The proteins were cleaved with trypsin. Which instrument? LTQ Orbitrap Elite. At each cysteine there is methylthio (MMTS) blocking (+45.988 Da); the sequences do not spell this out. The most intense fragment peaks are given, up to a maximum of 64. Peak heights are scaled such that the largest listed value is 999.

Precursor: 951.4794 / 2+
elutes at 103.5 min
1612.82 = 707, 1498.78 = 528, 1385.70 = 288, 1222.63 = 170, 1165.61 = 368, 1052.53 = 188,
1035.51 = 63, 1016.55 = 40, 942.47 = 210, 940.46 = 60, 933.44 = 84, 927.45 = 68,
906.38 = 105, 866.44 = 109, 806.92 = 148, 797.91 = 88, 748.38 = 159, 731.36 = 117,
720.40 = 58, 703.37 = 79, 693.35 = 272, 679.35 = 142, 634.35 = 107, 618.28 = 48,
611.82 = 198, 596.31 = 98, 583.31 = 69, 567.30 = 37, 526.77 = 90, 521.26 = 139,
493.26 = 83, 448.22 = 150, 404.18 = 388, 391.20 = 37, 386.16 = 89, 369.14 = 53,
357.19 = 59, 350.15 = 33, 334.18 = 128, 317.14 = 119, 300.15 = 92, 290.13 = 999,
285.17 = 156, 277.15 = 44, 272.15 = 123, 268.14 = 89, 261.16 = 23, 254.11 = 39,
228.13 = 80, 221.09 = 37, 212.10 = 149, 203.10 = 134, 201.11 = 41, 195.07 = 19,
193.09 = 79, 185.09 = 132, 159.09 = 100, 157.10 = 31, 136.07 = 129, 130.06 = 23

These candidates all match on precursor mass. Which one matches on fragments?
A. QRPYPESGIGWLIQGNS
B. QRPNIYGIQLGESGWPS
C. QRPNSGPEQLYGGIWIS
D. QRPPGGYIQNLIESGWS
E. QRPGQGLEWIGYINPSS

Option: E; peptide: QRPGQGLEWIGYINPSS.

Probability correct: 99%
Assigned peaks:
m/z 136.07: imm(Y)
m/z 157.10: internal PS-CO
m/z 159.09: imm(W)
m/z 185.09: internal PS
m/z 212.10: internal NP
m/z 221.09: internal GY
m/z 228.13: internal IN
m/z 268.14: b2-NH3
m/z 285.17: b2
m/z 290.13: y3
m/z 334.18: internal IGY
m/z 357.19: internal WIG
m/z 386.16: y4-H2O
m/z 391.20: internal YIN
m/z 404.18: y4
m/z 526.77: b9++
m/z 567.30: b5
m/z 583.31: b10++
m/z 611.82: b11++
m/z 693.35: b12++
m/z 797.91: b14-H2O++
m/z 806.92: b14++
m/z 866.44: b8
m/z 942.47: prec-H2O++
m/z 1052.53: b9
m/z 1165.61: b10
m/z 1222.63: b11
m/z 1385.70: b12
m/z 1498.78: b13
m/z 1612.82: b14